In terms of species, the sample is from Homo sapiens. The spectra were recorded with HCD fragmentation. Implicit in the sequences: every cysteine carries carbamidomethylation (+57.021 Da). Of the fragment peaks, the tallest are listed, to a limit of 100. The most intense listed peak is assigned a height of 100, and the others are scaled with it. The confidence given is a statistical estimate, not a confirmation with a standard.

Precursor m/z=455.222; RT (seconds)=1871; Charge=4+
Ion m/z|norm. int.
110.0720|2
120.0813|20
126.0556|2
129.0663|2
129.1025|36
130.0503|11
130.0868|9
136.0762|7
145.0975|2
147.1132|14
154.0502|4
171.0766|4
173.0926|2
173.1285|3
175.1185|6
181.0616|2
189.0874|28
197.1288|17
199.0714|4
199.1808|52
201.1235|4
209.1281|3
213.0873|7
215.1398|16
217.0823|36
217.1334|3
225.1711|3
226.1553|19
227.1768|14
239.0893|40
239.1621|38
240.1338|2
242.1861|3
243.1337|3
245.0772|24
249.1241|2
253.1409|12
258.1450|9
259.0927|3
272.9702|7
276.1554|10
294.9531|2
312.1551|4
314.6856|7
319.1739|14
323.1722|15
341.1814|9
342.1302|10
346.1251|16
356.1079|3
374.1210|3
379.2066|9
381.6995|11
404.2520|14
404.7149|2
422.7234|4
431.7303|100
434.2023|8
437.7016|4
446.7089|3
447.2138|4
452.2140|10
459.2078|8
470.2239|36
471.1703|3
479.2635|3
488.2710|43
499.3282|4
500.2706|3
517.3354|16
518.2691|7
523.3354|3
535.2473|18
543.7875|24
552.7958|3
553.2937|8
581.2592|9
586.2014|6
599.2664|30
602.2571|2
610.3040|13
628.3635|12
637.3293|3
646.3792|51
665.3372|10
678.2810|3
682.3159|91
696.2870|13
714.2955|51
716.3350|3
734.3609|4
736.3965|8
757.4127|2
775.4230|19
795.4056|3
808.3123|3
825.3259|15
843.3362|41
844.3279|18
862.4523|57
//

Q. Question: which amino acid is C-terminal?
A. It is lysine (K).

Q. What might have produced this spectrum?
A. KPDEEDEISEELKEK
How sure: confident, 99%

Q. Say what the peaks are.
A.
| m/z | ion |
|---|---|
| 129.10 | y1-H2O |
| 130.09 | y1-NH3 |
| 147.11 | y1 |
| 173.13 | int IS-CO |
| 189.09 | int SE-CO |
| 199.07 | int SE-H2O |
| 201.12 | int IS |
| 209.13 | b2-NH3 |
| 213.09 | int PD |
| 215.14 | int EI-CO |
| 217.08 | int SE |
| 226.16 | b2 |
| 242.19 | int LK |
| 243.13 | int EI |
| 245.08 | int DE |
| 258.15 | y2-H2O |
| 259.09 | int EE |
| 276.16 | y2 |
| 314.69 | y5-H2O²⁺ |
| 323.17 | b3-H2O |
| 341.18 | b3 |
| 342.13 | int PDE |
| 346.13 | int SEE |
| 356.11 | int DEE-H2O |
| 374.12 | int DEE |
| 379.21 | y6-H2O²⁺ |
| 404.25 | y3 |
| 422.72 | y7-H2O²⁺ |
| 431.73 | y7²⁺ |
| 452.21 | b4-H2O |
| 459.21 | int EISE |
| 470.22 | b4 |
| 471.17 | int PDEE |
| 479.26 | y8-H2O²⁺ |
| 488.27 | y8²⁺ |
| 499.33 | y4-H2O |
| 500.27 | int EELK |
| 517.34 | y4 |
| 543.79 | y9-H2O²⁺ |
| 552.80 | y9²⁺ |
| 581.26 | b5-H2O |
| 586.20 | int PDEED |
| 599.27 | b5 |
| 610.30 | y10²⁺ |
| 628.36 | y5-H2O |
| 646.38 | y5 |
| 696.29 | b6-H2O |
| 714.30 | b6 |
| 757.41 | y6-H2O |
| 775.42 | y6 |
| 825.33 | b7-H2O |
| 843.34 | b7 |
| 862.45 | y7 |

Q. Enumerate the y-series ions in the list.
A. y1, y2, y3, y4, y5, y6, y7, y8, y9 and y10.

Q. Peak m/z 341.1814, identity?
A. The identity of the m/z 341.1814 peak is b3: the first 3 residues (KPD), charge 1+.